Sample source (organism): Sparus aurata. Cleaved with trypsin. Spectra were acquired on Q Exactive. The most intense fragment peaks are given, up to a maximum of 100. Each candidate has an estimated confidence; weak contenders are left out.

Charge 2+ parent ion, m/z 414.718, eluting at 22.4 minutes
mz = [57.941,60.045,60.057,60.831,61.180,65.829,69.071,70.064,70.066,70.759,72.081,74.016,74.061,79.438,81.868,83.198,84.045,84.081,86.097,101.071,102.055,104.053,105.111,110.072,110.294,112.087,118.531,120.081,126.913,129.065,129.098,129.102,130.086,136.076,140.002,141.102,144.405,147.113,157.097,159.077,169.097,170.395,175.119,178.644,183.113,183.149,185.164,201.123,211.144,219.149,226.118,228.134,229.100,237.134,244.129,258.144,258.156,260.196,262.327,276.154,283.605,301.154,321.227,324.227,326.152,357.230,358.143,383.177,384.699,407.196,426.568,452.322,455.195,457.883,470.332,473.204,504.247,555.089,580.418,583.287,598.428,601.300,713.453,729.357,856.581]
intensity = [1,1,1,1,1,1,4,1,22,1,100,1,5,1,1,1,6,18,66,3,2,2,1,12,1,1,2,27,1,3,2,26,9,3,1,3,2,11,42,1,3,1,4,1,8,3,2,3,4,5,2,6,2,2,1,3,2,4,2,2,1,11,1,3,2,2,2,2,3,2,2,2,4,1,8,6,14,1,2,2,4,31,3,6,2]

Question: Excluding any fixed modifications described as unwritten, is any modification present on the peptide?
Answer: Modifications to report: none.

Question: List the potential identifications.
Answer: VGAPPMEK (0.99)

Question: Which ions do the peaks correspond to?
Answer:
72.081 immonium V
157.097 b2
601.300 y5
129.102 a2
70.066 immonium P
84.081 immonium K-NH3
504.247 y4
147.113 y1
301.154 y5²⁺
130.086 y1-NH3
729.357 y7
228.134 b3
84.045 immonium E-H2O
455.195 internal-PPME
258.144 y2-H2O
141.102 internal-AP-CO
101.071 internal-GA-CO
169.097 internal-AP
129.065 internal-GA
102.055 immonium E
276.154 y2
104.053 immonium M
326.152 internal-PPM
229.100 internal-PM
407.196 y3
583.287 y5-H2O
358.143 internal-PME
226.118 internal-GAP